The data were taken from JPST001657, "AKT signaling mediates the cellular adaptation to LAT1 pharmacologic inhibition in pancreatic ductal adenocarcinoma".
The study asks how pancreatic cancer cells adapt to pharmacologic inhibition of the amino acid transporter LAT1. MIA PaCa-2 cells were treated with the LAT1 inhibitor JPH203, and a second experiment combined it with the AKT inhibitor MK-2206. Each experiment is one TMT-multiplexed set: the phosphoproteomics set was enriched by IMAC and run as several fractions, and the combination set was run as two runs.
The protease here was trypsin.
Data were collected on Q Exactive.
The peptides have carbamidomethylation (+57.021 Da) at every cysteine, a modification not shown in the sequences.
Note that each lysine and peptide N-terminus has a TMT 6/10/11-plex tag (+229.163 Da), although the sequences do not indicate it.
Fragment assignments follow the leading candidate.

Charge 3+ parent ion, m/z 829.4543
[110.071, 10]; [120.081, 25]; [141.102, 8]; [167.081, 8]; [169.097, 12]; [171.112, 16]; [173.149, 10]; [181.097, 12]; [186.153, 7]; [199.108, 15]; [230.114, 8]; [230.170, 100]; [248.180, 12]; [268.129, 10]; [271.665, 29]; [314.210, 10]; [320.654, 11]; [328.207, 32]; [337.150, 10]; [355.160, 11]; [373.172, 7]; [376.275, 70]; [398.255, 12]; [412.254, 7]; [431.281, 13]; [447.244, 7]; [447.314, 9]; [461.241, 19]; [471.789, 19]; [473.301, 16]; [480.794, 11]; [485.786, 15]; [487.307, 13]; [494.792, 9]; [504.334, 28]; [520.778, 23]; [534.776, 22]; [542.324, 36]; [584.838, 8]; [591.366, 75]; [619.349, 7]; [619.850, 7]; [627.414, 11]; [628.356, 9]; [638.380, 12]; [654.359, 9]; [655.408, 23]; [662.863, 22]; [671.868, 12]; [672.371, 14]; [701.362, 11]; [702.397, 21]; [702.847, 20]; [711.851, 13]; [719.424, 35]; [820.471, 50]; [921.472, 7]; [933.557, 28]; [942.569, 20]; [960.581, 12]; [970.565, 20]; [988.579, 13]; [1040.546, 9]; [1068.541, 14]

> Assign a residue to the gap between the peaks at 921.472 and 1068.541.
The gap amounts to 147.069; the matching residue is phenylalanine (F) at residue mass 147.068.

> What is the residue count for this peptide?
Residue count: 18.

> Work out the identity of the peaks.
230.170	whole tag
591.366	y3
376.275	y1
820.471	y5
542.324	b3-H3PO4
719.424	y4
328.207	b4-H3PO4 2+
271.665	b3-H3PO4 2+
504.334	y2
933.557	y6
120.081	F immonium
655.408	b4-H3PO4
534.776	b7 2+
702.397	y4-NH3
970.565	b7-H3PO4
461.241	b6 2+
171.112	int(PT-CO)
473.301	b2
485.786	b7-H3PO4 2+
199.108	int(PT)
672.371	b11-H3PO4 2+ 13C
1068.541	b7
711.851	b11-H2O 2+
487.307	y2-NH3
671.868	b11-H3PO4 2+
169.097	int(PA)
181.097	int(PT-H2O)
320.654	b3 2+
1040.546	a7
628.356	b10-H3PO4 2+
584.838	b9-H3PO4 2+
141.102	int(PA-CO)
230.114	int(TQ)
412.254	b6-H3PO4 2+
373.172	int(PTSS)
921.472	b6

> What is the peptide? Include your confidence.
{"SRS(ph)LPAFPTSSLLTQSQK": 0.95}

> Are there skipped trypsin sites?
The count is 1, after R2.

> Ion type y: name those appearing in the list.
y1, y2, y3, y4, y5 and y6.